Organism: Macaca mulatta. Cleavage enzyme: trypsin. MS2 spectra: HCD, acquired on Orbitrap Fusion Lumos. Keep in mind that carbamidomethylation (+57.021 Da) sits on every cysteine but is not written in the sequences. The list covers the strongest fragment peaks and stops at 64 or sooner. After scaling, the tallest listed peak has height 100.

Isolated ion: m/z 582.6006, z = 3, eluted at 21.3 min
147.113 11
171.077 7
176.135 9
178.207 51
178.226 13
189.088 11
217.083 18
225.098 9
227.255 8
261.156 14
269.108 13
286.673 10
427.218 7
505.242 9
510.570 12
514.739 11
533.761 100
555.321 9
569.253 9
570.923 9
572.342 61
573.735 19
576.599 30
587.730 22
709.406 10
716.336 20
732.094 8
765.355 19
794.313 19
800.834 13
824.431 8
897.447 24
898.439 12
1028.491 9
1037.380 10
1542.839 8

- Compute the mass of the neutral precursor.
  M = (m/z − 1.00728) × 3 = 1744.780 Da.

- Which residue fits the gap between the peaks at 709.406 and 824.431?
  The distance between the peaks is 115.025, which fits the residue mass of aspartate (D), 115.027.

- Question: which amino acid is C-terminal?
  K = lysine.

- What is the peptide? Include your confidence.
  - TDTSHHDQDHPTLNK 99%

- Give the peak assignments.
  y1 = 147.113 | a2 = 189.088 | b2 = 217.083 | int SH = 225.098 | y2 = 261.156 | y5++ = 286.673 | y5-NH3 = 555.321 | y5 = 572.342 | p-H2O+++ = 576.599 | b10++ = 587.730 | y6 = 709.406 | y13++ = 765.355 | b7 = 794.313 | y7 = 824.431 | b9 = 1037.380